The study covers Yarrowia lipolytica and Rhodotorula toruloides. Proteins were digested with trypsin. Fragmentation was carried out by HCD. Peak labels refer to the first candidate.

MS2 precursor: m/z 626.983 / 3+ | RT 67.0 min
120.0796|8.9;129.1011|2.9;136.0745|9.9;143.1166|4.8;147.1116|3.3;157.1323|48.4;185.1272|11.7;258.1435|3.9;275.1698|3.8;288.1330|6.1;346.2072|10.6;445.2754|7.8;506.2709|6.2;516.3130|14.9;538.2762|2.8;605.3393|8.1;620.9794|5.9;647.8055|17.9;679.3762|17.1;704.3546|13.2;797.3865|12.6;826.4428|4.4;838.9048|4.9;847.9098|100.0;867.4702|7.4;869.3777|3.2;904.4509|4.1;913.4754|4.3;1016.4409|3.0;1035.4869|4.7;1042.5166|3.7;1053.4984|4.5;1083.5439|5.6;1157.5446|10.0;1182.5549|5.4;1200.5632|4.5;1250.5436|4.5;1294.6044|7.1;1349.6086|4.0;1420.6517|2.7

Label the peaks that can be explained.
[(147.1116, "y1 +K"), (275.1698, "y2 +Q"), (346.2072, "y3 +A"), (445.2754, "y4 +V"), (516.3130, "y5 +A"), (679.3762, "y6 +Y"), (826.4428, "y7 +F"), (913.4754, "y8 +S"), (1042.5166, "y9 +E"), (1157.5446, "y10 +D"), (1294.6044, "y11 +H"), (647.8055, "y11++"), (797.3865, "y13++ +WL"), (847.9098, "y14++ +T"), (904.4509, "y15++ +I"), (185.1272, "b2 +AI"), (1053.4984, "b9"), (1200.5632, "b10 +F"), (129.1011, "y1-H2O"), (258.1435, "y2-NH3"), (838.9048, "y14-H2O++"), (1035.4869, "b9-H2O"), (1182.5549, "b10-H2O"), (157.1323, "a2"), (620.9794, "prec-H2O+++"), (288.1330, "int. TW"), (538.2762, "int. TWLH"), (120.0796, "imm. F"), (136.0745, "imm. Y")]

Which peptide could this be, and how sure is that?
AITWLHDESFYAVAQK, probability 99%